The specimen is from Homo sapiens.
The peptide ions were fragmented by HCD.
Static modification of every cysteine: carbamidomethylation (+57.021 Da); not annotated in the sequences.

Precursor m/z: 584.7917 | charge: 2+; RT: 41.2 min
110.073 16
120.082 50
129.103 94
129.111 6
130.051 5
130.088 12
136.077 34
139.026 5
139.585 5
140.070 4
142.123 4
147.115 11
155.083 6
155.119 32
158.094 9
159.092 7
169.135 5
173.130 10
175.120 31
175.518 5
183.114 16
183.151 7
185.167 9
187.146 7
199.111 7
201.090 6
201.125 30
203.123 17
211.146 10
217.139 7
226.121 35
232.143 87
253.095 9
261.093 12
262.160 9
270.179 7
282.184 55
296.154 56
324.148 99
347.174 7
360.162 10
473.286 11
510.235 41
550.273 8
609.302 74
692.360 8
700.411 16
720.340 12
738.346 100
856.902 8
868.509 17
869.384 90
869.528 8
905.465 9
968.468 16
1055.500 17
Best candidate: LSVMEVYDGR, probability 99%
Modified residues: none
Precursor mass error: +8.1 ppm
Explained intensity: 55%
Cleavages seen: 9 of 9
Protein: Melanoma-associated antigen 1 (MAGEA1, P43355)
Position in protein: 218-227
Organism: Homo sapiens
Order taken from the database: none
Peak annotations:
175.120: y1 +R
232.143: y2 +G
347.174: y3 +D
510.235: y4 +Y
609.302: y5 +V
738.346: y6 +E
869.384: y7 +M
968.468: y8 +V
1055.500: y9 +S
201.125: b2 +LS
158.094: y1-NH3
296.154: y5-H2O++
720.340: y6-H2O
183.114: b2-H2O
282.184: b3-H2O
173.130: a2
261.093: int ME
360.162: int VME
136.077: Imm-Y